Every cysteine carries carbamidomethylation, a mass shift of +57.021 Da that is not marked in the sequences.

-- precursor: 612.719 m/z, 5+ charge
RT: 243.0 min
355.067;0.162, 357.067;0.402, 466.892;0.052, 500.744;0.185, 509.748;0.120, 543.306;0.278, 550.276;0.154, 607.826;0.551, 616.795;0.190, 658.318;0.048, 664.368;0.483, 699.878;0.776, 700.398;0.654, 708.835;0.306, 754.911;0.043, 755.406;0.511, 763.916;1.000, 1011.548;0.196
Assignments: b(9)-H2O^2 = 500.744, b(9)^2 = 509.748, y(9)^2 = 543.306, b(10)-H2O^2 = 550.276, y(10)^2 = 607.826, b(11)^2 = 616.795, b(12)-H2O^2 = 658.318, y(11)^2 = 664.368, b(13)-H2O^2 = 708.835, y(13)-H2O^2 = 754.911, y(6)-H2O = 755.406, y(13)^2 = 763.916
Leading candidate: LQHHAAQMTVDTTVQALEQALAELRER
ID confidence: 0.90
Calculated mass: 3058.5618 Da; Explained intensity: 63%; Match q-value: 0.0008; From protein: Nuclease SbcCD subunit C (sbcC, Q88LB1); Protein positions: 983-1009; Order taken from the database: L1-T9, V10-D11, T12-V14, Q15-A16, Q19-R27

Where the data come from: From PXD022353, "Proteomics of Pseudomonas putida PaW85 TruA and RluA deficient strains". This sample is of Pseudomonas putida KT2440 origin. Experimental condition: strain: PaW85 (KT2440 isogenic); material: whole cells; genotype: wild type; medium: M9 glucose + casamino acids; time: mid-log phase. Protease for the digest: trypsin. The data come from LTQ Orbitrap XL.